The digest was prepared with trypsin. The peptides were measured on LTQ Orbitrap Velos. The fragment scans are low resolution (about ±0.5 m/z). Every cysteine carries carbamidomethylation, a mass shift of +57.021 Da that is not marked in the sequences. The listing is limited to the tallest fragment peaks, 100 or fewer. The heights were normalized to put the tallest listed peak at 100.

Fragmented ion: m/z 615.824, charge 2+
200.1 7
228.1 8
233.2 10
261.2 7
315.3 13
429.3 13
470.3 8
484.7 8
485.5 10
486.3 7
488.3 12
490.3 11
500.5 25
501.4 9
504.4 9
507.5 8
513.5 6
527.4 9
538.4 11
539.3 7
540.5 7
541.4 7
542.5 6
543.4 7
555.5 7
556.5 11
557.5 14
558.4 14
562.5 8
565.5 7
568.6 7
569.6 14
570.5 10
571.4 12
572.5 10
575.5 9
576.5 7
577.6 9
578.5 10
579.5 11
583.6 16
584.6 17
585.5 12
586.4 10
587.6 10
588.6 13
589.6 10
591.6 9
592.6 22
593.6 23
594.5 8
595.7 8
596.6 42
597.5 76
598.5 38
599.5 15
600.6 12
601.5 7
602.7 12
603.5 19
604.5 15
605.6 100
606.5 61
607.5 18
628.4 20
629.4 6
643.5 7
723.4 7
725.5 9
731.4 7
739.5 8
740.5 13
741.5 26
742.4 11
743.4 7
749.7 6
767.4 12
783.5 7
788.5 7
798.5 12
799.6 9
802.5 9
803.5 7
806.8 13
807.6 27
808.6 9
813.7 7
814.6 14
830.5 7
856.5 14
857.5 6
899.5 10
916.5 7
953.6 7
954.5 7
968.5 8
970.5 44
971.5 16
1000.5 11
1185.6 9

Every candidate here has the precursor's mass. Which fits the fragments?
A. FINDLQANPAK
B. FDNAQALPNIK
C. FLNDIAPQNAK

A: FINDLQANPAK.

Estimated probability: 0.99
Matched peaks:
200.1 y2-H2O
233.2 a2
261.2 b2
315.3 y3
429.3 y4
490.3 b4
603.5 b5
628.4 y6
629.4 y6 isotope
723.4 y7-H2O
731.4 b6
741.5 y7
742.4 y7 isotope
802.5 b7
856.5 y8
857.5 y8 isotope
899.5 b8-NH3
916.5 b8
953.6 y9-NH3
970.5 y9
971.5 y9 isotope